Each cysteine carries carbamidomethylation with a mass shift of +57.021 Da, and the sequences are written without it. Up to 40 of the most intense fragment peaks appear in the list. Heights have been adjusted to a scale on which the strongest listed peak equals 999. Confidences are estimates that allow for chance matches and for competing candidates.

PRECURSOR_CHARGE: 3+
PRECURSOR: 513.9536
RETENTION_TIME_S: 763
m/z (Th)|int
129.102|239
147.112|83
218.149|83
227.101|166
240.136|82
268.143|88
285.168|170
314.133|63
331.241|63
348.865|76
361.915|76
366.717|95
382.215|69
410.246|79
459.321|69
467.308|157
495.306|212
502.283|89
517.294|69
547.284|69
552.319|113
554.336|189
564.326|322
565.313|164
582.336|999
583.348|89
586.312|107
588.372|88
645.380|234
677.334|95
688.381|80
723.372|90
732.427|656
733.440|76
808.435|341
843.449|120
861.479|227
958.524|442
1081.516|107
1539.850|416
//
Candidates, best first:
* QRPISPESGEKLAK	very strong
Molecular formula: C66H114N20O22
Precursor mass error: -1.7 ppm
Explained intensity: 81%
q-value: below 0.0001
Protein: Cell division control protein 42 homolog (LOC109104877, A0A8C2E226)
Residues: 134-147
Taxon: Cyprinus carpio
Order taken from the database: Q1-R2, K11-L12
Matched peaks:
129.102 → y1-H2O
147.112 → y1
218.149 → y2
227.101 → int PE
268.143 → b2-NH3
285.168 → b2
314.133 → int SPE
366.717 → y7^2
382.215 → b3
459.321 → y4
467.308 → a4
495.306 → b4
564.326 → b5-H2O
565.313 → b5-NH3
582.336 → b5
588.372 → y5
645.380 → y6
688.381 → b13-H2O^2
732.427 → y7
808.435 → b7
843.449 → y8-H2O
861.479 → y8
958.524 → y9
1081.516 → b10
1539.850 → precursor

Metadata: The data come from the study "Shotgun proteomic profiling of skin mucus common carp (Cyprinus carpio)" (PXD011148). Species of origin: Cyprinus carpio. Conditions of this sample: material: skin mucus; treatment: Ichthyophthirius multifiliis exposure by cohabitation; time: 9 days post-exposure; group: exposed 9 days. The peptides come from proteins digested with trypsin. The peptides were measured on TripleTOF 5600.